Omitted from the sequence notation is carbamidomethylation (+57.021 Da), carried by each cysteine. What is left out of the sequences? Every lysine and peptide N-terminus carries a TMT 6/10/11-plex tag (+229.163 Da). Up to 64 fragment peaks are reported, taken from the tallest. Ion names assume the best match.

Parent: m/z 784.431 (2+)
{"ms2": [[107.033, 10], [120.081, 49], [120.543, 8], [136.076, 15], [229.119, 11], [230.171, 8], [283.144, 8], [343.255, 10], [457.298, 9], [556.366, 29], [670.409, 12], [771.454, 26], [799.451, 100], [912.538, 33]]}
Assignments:
- 343.255: b1
- 457.298: b2
- 556.366: b3
- 670.409: b4
- 799.451: b5
- 912.538: b6
- 771.454: a5
- 229.119: internal-DL
- 120.081: Imm-F
- 136.076: Imm-Y
- 230.171: whole tag
Sequences that fit:
#1 INVNEIFYDLV, probability 0.99
Formula: C71[13C]4H115N14[15N]O21
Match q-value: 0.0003
Order not shown by the fragments: F7-V11

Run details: Sampled organism(s): Danio rerio. Sample conditions: material: liver; time: 21 days exposure. The enzyme used for digestion was trypsin. The peptides were measured on Q Exactive.